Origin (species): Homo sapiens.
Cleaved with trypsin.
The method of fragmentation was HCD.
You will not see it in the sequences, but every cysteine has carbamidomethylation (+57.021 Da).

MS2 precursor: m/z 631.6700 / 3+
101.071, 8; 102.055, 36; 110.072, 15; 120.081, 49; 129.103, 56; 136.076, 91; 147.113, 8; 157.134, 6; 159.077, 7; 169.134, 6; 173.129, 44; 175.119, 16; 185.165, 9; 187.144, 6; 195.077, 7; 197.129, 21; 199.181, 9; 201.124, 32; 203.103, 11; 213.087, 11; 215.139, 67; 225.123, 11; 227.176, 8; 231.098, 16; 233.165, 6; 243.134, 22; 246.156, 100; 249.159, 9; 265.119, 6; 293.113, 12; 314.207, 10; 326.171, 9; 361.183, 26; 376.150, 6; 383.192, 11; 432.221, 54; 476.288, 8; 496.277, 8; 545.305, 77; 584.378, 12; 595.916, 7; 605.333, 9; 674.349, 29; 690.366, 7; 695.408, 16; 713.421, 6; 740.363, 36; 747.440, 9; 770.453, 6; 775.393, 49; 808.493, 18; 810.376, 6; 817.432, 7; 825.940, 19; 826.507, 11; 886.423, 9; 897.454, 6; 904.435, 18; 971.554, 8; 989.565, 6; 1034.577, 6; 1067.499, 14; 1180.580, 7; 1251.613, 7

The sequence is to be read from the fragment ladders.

The precursor ion at m/z 631.6700 carries charge 3+, so its neutral mass is 1891.988 Da.

Reading the y ions from the C-terminus, with water plus a proton (19.018) as the start:
y1 175.119: +156.101 = R
y2 246.156: +71.037 = A
y3 361.183: +115.027 = D
y4 432.221: +71.038 = A
y5 545.305: +113.084 = L/I
y6 674.349: +129.044 = E
y7 775.393: +101.044 = T
y8 904.435: +129.042 = E
y9 1067.499: +163.064 = Y
y10 1180.580: +113.081 = L/I
y11 1251.613: +71.033 = A
Subtract the last y ion from the whole peptide (MH+): 641.38 = a gap (residues unknown)

The b series goes from the N-terminus, and its starting value is a proton (1.007):
b2 243.134: +242.127 = maybe E + L/I, or K + N; order not shown
b(n) 713.421: +470.287 = a gap (residues unknown)
b(n) 826.507: +113.086 = L/I
b(n) 989.565: +163.058 = Y

Between the cleavages of b 243.134 and y 1251.613, by the precursor mass: 399.26 = a gap (residues unknown)

Partial sequence: [242.127][399.26]ALYETELADAR. L stands for leucine or isoleucine, which have the same mass.

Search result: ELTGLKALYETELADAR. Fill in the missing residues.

EL accounts for the 242.127 gap (calc. 242.127).
TGLK accounts for the 399.26 gap (calc. 399.248).
Peptide mass: 1891.989 Da (calculated).

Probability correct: 99%
Peak identities: a1 102.055 | Imm-Y 136.076 | TG internal 159.077 | y1 175.119 | ET-CO internal 203.103 | ET-H2O internal 213.087 | a2 215.139 | b2-H2O 225.123 | ET internal 231.098 | b2 243.134 | y2 246.156 | YE-CO internal 265.119 | YE internal 293.113 | b3-H2O 326.171 | y3 361.183 | b4-H2O 383.192 | y4 432.221 | KALY internal 476.288 | b5-H2O 496.277 | y5 545.305 | y6 674.349 | y12++ 690.366 | b7-H2O 695.408 | b7 713.421 | y7 775.393 | b8-H2O 808.493 | y15-NH3++ 817.432 | y15++ 825.940 | b8 826.507 | y8-H2O 886.423 | y8 904.435 | b9-H2O 971.554 | b9 989.565 | y9 1067.499 | y10 1180.580 | y11 1251.613